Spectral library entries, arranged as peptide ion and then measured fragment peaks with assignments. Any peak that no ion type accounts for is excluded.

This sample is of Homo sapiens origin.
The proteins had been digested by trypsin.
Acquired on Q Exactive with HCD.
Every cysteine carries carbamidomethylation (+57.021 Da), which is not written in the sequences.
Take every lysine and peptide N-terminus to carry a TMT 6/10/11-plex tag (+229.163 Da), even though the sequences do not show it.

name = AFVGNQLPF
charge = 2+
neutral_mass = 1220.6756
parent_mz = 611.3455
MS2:
101.0709; 4 (Q immonium)
120.0808; 2 (F immonium)
166.0862; 2 (y1)
172.0717; 12 (internal GN)
230.1703; 9 (tag ion)
243.1092; 2 (internal NQ)
263.1392; 100 (y2)
271.1401; 2 (internal VGN)
273.2126; 4 (a1)
300.1302; 1 (internal GNQ)
301.2076; 14 (b1)
376.2242; 2 (y3)
420.2819; 6 (a2)
448.2767; 52 (b2)
519.3503; 9 (a3)
547.3456; 51 (b3)
604.3672; 38 (b4)
690.4158; 10 (a5)
718.4106; 47 (b5)
818.4742; 25 (a6)
829.4431; 3 (b6-NH3)
846.4692; 57 (b6)
931.5574; 7 (a7)
959.5530; 5 (b7)
Probability correct: 99%

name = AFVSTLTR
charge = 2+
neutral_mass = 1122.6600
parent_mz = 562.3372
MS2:
112.0869; 8 (R-NH3 immonium)
120.0808; 22 (F immonium)
158.0924; 22 (y1-NH3)
175.1190; 99 (y1)
230.1703; 100 (tag ion)
259.1404; 28 (y2-NH3)
273.2127; 26 (a1)
276.1670; 11 (y2)
301.2077; 42 (b1)
372.2245; 9 (y3-NH3)
420.2812; 13 (a2)
448.2763; 54 (b2)
519.3499; 8 (a3)
547.3448; 42 (b3)
553.3331; 19 (p-H2O++)
577.3309; 16 (y5)
616.3666; 23 (b4-H2O)
634.3774; 39 (b4)
676.4001; 16 (y6)
707.4313; 11 (a5)
717.4152; 39 (b5-H2O)
735.4255; 62 (b5)
823.4686; 33 (y7)
830.5005; 12 (b6-H2O)
848.5095; 20 (b6)
Probability correct: 99%